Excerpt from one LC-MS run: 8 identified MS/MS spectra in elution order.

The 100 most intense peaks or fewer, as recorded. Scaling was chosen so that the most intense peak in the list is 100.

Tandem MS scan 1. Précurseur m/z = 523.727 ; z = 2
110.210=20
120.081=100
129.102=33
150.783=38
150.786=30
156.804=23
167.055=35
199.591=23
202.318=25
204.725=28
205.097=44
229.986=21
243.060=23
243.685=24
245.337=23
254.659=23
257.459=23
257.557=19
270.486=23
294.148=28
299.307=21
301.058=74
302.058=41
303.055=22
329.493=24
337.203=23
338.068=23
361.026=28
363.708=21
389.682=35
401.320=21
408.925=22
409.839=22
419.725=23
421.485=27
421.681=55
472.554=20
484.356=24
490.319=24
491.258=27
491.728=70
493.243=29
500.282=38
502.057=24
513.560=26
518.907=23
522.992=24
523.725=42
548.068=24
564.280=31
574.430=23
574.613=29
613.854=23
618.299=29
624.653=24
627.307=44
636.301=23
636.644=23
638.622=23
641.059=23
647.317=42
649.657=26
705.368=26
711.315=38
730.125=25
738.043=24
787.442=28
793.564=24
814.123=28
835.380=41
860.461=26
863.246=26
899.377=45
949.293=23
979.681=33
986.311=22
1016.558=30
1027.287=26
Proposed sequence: FGMM(+15.99)AAQM(+15.99)K [98%]
Ion assignments: 294.148 is y2 +M(+15.99)K; 493.243 is y4 +AQ; 564.280 is y5 +A; 711.315 is y6 +M(+15.99); 421.681 is y7^2+ +M; 899.377 is y8 +G; 205.097 is b2 +FG; 129.102 is y1-H2O; 500.282 is y5-CH4SO; 647.317 is y6-CH4SO; 389.682 is y7-CH4SO^2+; 835.380 is y8-CH4SO; 491.728 is prec-CH4SO^2+; 523.725 is prec^2+; 120.081 is F immonium

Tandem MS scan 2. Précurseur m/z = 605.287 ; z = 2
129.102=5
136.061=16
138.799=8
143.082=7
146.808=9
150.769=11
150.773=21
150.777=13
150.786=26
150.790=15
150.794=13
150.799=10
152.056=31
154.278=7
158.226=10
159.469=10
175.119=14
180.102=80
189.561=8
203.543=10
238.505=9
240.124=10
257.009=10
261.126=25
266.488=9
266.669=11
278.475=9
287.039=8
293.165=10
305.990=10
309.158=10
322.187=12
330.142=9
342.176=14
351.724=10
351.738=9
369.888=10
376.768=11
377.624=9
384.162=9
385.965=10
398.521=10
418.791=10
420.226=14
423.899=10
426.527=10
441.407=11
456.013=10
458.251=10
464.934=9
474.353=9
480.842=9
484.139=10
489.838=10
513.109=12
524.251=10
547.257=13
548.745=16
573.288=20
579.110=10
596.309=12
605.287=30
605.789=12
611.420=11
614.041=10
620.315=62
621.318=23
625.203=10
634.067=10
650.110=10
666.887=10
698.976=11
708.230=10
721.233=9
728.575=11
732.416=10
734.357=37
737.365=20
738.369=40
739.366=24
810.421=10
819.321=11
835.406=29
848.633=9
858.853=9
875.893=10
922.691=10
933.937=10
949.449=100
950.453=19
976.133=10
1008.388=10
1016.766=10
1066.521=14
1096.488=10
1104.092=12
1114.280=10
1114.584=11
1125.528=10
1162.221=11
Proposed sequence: LM(+15.99)NTNPNSFR [99%]
Ion assignments: 175.119 is y1 +R; 322.187 is y2 +F; 620.315 is y5 +PNS; 734.357 is y6 +N; 835.406 is y7 +T; 949.449 is y8 +N; 1096.488 is y9 +M(+15.99); 548.745 is y9^2+; 261.126 is b2 +LM(+15.99); 573.288 is prec-CH4SO^2+; 605.287 is prec^2+; 330.142 is internal-NTN; 605.789 is prec^2+ 13C; 621.318 is y5 13C; 950.453 is y8 13C

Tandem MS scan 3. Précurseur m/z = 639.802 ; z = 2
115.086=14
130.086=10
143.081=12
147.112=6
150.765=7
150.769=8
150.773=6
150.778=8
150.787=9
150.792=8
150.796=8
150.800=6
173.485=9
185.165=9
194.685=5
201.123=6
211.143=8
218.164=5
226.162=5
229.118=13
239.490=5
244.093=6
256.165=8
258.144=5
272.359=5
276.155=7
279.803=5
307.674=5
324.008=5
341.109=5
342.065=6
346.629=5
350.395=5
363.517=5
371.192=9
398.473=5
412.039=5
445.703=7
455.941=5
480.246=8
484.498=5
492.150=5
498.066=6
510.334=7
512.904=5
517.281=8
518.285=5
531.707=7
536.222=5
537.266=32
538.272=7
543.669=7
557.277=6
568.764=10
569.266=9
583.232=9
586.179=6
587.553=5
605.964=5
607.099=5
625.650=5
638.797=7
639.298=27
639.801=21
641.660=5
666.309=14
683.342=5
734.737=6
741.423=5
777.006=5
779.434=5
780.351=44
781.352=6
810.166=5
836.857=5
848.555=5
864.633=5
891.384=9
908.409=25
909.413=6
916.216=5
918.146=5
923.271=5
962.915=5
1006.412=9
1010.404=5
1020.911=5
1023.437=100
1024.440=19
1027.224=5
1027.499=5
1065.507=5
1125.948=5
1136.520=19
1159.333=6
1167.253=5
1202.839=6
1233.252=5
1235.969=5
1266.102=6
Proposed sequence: AAIDQNEGGFEK [99%]
Protein match: 1,4-alpha-glucan branching enzyme (CHLRE_10g444700v5, A0A2K3DAR1)
Ion assignments: 147.112 is y1 +K; 276.155 is y2 +E; 480.246 is y4 +GF; 537.266 is y5 +G; 666.309 is y6 +E; 780.351 is y7 +N; 908.409 is y8 +Q; 1023.437 is y9 +D; 1136.520 is y10 +I; 568.764 is y10^2+; 143.081 is b2 +AA; 256.165 is b3 +I; 371.192 is b4 +D; 130.086 is y1-NH3; 258.144 is y2-H2O; 891.384 is y8-NH3; 445.703 is y8-H2O^2+; 1006.412 is y9-NH3; 115.086 is a2; 639.801 is prec^2+; 201.123 is internal-ID-CO; 229.118 is internal-ID; 244.093 is internal-DQ; 538.272 is y5 13C; 569.266 is y10^2+ 13C; 781.352 is y7 13C; 909.413 is y8 13C; 1024.440 is y9 13C

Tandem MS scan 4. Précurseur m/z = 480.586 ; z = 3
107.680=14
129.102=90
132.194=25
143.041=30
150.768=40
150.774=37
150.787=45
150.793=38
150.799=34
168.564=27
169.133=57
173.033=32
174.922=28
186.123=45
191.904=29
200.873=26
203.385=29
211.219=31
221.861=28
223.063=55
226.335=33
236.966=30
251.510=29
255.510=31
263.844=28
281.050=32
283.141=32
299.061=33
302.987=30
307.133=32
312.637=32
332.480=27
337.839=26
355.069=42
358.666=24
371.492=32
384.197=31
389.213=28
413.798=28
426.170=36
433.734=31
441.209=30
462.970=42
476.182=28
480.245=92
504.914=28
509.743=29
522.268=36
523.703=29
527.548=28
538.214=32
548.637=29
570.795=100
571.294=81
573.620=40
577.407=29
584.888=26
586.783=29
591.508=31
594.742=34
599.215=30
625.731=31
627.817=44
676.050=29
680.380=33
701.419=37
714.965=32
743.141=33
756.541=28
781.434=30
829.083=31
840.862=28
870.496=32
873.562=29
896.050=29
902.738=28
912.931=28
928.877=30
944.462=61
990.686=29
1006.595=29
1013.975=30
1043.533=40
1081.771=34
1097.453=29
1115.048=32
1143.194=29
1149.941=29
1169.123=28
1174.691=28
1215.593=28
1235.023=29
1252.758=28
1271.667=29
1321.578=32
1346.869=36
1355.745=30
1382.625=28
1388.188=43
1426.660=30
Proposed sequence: GKNPVSMDHLSVR [90%]
Protein match: Small nuclear ribonucleoprotein Sm D1 (CHLRE_16g665400v5, A0A2K3CTT9)
Ion assignments: 944.462 is y8; 1043.533 is y9 +V; 522.268 is y9^2+; 570.795 is y10^2+ +P; 627.817 is y11^2+ +N; 186.123 is b2 +GK; 283.141 is b3-NH3; 571.294 is y10^2+ 13C

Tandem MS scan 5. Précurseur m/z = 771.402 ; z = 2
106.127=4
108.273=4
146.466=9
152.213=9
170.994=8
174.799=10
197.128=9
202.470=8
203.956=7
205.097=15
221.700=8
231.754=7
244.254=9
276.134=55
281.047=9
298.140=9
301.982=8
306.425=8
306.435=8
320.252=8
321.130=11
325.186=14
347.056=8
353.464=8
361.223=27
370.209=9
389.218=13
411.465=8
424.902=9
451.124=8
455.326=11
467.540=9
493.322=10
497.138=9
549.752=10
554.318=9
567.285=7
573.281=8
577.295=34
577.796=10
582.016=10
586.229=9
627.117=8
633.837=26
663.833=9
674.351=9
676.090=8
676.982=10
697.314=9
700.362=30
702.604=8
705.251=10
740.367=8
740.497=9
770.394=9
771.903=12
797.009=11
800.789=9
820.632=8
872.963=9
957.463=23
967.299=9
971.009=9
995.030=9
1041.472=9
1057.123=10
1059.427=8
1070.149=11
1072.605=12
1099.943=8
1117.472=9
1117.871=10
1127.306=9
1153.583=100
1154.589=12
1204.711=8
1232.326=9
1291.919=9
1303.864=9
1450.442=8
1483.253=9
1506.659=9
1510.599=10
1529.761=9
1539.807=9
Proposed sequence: FGALPVQEPAEEVR [90%]
Protein match: TOG domain-containing protein (CHLRE_09g395500v5, A0A2K3DD76)
Ion assignments: 700.362 is y6; 957.463 is y8 +QE; 1153.583 is y10 +PV; 577.295 is y10^2+; 633.837 is y11^2+ +L; 205.097 is b2 +FG; 276.134 is b3 +A; 389.218 is b4 +L; 361.223 is a4; 298.140 is internal-EPA; 325.186 is internal-PVQ; 577.796 is y10^2+ 13C; 1154.589 is y10 13C

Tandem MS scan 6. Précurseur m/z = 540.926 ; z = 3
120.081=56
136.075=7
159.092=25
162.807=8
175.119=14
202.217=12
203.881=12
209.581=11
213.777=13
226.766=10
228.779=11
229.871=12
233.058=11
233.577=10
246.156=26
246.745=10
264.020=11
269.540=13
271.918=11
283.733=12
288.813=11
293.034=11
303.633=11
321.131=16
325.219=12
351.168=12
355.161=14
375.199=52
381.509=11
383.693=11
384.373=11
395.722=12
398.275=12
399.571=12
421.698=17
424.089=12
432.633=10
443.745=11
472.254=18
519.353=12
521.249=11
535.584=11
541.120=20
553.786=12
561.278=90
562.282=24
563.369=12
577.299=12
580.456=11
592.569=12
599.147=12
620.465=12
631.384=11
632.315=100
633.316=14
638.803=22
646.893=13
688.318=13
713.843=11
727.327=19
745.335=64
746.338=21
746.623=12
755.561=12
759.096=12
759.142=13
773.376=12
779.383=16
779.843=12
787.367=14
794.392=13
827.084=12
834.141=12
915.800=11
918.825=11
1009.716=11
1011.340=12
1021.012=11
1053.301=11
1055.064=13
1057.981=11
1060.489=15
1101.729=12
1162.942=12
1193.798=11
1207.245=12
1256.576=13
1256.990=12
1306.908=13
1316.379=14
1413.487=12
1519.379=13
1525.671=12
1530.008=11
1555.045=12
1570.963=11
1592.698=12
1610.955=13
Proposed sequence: DGSIKDEPFAWEAR [99%]
Protein match: Uncharacterized protein (CHLRE_11g477850v5, A0A2K3D8G2)
Ion assignments: 175.119 is y1 +R; 246.156 is y2 +A; 375.199 is y3 +E; 561.278 is y4 +W; 632.315 is y5 +A; 779.383 is y6 +F; 745.335 is b7; 421.698 is b8^2+ +P; 1060.489 is b10 +FA; 688.318 is b12^2+ +WE; 355.161 is b4-H2O; 727.327 is b7-H2O; 120.081 is F immonium; 159.092 is W immonium; 562.282 is y4 13C; 633.316 is y5 13C; 746.338 is b7 13C

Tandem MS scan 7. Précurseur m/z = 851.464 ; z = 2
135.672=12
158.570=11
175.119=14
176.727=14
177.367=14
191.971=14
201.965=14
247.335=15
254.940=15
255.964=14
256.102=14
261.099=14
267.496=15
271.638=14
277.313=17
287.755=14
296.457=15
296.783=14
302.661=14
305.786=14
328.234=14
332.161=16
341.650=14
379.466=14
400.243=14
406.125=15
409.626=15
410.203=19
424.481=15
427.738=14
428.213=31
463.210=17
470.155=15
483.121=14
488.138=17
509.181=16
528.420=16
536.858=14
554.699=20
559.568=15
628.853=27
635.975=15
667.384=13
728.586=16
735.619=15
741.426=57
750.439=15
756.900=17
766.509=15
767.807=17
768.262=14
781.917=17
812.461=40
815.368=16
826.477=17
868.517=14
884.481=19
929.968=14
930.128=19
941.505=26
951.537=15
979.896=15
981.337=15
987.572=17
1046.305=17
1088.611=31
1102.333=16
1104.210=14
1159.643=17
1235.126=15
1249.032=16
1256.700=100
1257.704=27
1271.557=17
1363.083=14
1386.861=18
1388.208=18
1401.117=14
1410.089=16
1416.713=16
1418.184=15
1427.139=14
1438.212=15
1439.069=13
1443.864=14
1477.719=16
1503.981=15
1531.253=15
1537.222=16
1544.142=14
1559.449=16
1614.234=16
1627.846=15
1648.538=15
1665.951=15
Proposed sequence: STVGTPAYIAPEVLQR [90%]
Protein match: Protein kinase domain-containing protein (CHLRE_10g466350v5, A0A2K3DC99)
Ion assignments: 175.119 is y1 +R; 741.426 is y6; 812.461 is y7 +A; 1088.611 is y9 +YI; 1159.643 is y10 +A; 1256.700 is y11 +P; 628.853 is y11^2+; 428.213 is b5-H2O; 1257.704 is y11 13C

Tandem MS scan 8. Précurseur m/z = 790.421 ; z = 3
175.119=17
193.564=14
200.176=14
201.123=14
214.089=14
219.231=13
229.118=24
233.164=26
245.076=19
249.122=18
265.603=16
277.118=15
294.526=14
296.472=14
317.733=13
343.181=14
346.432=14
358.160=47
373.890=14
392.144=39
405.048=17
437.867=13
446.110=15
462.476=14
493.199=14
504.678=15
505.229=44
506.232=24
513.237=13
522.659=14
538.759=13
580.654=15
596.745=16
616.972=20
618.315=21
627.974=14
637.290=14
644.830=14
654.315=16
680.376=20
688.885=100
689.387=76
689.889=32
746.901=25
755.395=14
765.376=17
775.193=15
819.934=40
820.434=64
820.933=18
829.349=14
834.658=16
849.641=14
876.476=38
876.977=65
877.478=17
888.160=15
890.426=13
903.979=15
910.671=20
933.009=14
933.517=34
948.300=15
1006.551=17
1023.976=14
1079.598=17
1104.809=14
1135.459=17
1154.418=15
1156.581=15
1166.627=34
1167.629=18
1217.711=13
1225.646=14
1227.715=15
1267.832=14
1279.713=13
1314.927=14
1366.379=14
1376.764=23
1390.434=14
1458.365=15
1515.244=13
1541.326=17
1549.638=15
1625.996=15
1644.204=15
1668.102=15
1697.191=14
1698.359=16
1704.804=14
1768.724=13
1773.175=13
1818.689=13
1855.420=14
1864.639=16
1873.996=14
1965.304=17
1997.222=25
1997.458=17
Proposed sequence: IDEFIIFDPLSQDQIAHIVR [99%]
Protein match: Clp R domain-containing protein (CHLRE_02g090850v5, A0A2K3E193)
Ion assignments: 175.119 is y1 +R; 1079.598 is y9; 1166.627 is y10 +S; 1279.713 is y11 +L; 1376.764 is y12 +P; 688.885 is y12^2+; 819.934 is y14^2+ +FD; 876.476 is y15^2+ +I; 933.009 is y16^2+ +I; 1006.551 is y17^2+ +F; 229.118 is b2 +ID; 358.160 is b3 +E; 505.229 is b4 +F; 618.315 is b5 +I; 680.376 is y12-NH3^2+; 201.123 is a2; 392.144 is internal-DEF; 506.232 is b4 13C; 689.387 is y12^2+ 13C; 689.889 is y12^2+ 13C2; 820.434 is y14^2+ 13C; 820.933 is y14^2+ 13C2; 876.977 is y15^2+ 13C; 877.478 is y15^2+ 13C2; 1167.629 is y10 13C

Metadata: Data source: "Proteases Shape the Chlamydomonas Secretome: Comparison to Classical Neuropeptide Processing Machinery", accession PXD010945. Sample: Chlamydomonas reinhardtii. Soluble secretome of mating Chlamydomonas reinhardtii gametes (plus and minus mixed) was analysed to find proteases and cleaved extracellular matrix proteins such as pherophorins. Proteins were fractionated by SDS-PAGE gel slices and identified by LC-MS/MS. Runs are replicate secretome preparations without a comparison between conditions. Sample conditions: material: soluble secretome of mating gametes; extract: SDS-PAGE gel slice, tryptic digest. Cleaved with trypsin. Instrument = Orbitrap Fusion.